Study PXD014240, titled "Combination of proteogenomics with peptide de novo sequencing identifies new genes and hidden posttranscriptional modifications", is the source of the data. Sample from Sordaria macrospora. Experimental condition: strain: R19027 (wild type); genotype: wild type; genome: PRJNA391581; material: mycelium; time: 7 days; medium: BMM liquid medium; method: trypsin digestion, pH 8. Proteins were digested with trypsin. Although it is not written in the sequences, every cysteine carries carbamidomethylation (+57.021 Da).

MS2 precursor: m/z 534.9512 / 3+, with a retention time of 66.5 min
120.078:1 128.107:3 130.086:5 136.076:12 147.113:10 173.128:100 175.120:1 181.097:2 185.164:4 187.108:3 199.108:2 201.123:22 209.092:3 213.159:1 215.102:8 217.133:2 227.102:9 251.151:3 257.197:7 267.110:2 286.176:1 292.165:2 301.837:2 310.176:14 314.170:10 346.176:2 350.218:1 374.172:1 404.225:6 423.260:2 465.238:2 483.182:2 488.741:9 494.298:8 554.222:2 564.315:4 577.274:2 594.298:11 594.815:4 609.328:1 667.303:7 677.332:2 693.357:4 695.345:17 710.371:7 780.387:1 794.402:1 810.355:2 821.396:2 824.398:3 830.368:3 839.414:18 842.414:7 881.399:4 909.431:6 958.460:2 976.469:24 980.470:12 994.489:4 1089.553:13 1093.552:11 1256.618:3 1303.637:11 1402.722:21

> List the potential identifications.
SLVDVLHETDALYK, 0.99

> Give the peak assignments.
130.086 y1-NH3; 136.076 Y immonium; 147.113 y1; 173.128 a2; 185.164 int LV-CO; 187.108 int VD-CO; 201.123 b2; 213.159 int LV; 215.102 int VD; 251.151 int LH; 267.110 int HE; 292.165 y2-H2O; 310.176 y2; 314.170 int VDV; 350.218 int VLH; 423.260 y3; 483.182 int HETD; 488.741 y8^2; 494.298 y4; 594.815 y10^2; 609.328 y5; 710.371 y6; 821.396 y7-H2O; 839.414 y7; 958.460 y8-H2O; 976.469 y8; 1089.553 y9; 1402.722 y12

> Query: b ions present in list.
b2.

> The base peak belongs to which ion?
The peak at m/z 173.128 is a2: the first 2 residues (SL), charge 1+, minus CO.